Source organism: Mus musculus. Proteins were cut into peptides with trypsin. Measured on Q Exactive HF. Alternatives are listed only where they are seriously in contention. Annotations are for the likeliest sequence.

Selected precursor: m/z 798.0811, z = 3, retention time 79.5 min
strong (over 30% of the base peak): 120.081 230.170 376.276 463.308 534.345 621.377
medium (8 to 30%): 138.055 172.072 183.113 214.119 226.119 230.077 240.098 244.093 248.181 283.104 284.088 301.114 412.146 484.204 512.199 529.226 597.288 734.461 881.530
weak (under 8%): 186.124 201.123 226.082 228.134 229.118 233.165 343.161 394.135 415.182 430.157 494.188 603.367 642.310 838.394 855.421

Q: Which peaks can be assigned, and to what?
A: 120.081 = imm. F; 172.072 = internal-GN; 183.113 = internal-IS-18; 186.124 = internal-NV-28; 201.123 = internal-IS; 214.119 = internal-NV; 226.082 = internal-NE-18; 228.134 = internal-NI; 229.118 = internal-VE; 230.077 = internal-DN; 230.170 = whole tag; 244.093 = internal-NE; 283.104 = internal-EGN-18; 301.114 = internal-EGN; 343.161 = internal-DNI; 376.276 = y1; 415.182 = b4; 430.157 = internal-EGNE; 463.308 = y2; 512.199 = b5-17; 529.226 = b5; 534.345 = y3; 603.367 = y4-18; 621.377 = y4; 642.310 = b6; 734.461 = y5; 838.394 = b8-17; 855.421 = b8; 881.530 = y6

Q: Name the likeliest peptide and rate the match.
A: LGEDNINVVEGNEQFISASK[TMT6plex] 0.99

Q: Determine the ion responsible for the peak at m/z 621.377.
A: You are looking at y4 at m/z 621.377, which corresponds to the last 4 residues (SASK), charge 1+.

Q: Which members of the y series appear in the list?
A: y1, y2, y3, y4, y5 and y6.

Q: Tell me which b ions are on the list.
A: b4, b5, b6 and b8.

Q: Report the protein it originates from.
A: Serine protease 1 (PRSS1, P00760, Bos taurus), residues 73 to 92.